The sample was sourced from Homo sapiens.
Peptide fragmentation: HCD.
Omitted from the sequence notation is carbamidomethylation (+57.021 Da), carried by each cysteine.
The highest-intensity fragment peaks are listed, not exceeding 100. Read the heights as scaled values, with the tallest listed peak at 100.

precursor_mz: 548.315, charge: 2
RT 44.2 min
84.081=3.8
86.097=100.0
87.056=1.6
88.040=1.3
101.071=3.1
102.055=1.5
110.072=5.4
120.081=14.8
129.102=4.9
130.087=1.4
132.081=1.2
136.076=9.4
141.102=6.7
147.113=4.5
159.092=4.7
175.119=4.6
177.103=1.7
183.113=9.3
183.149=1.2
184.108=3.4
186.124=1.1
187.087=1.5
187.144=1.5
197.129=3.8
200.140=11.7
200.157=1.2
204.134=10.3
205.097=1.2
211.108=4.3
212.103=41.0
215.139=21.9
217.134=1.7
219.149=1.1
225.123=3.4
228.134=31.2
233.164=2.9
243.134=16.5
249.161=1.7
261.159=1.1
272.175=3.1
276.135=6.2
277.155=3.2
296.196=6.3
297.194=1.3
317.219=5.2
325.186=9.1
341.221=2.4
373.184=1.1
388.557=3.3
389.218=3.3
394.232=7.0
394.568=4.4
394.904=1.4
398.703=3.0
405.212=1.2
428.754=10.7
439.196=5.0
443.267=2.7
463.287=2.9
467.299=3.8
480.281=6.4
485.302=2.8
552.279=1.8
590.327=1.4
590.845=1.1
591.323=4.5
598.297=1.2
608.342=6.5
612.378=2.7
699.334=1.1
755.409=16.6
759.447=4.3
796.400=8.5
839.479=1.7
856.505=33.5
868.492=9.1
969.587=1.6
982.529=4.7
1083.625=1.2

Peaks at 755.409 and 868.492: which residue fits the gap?
Subtraction gives 113.083, which matches the residue mass of leucine or isoleucine (L/I) (113.084).

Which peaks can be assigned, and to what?
86.097 is L/I immonium; 228.134 is b(2); 755.409 is y(6); 120.081 is F immonium; 200.140 is a(2); 204.134 is y(2); 136.076 is Y immonium; 868.492 is y(7); 608.342 is y(5); 480.281 is y(4); 276.135 is int. FQ; 317.219 is y(3); 439.196 is int. FQY; 129.102 is y(1)-H2O; 982.529 is y(8); 147.113 is y(1); 211.108 is b(2)-NH3; 84.081 is K-NH3 immonium; 389.218 is int. IFQ; 277.155 is int. YI; 101.071 is Q immonium; 233.164 is int. IF-CO; 341.221 is b(3); 552.279 is int. IFQY; 249.161 is int. YI-CO; 87.056 is N immonium; 130.087 is y(1)-NH3; 405.212 is int. QYI; 186.124 is y(2)-H2O; 261.159 is int. IF

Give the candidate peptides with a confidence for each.
LNIFQYIGK
How sure: 0.99
Close rivals: none

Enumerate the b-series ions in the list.
b2 and b3.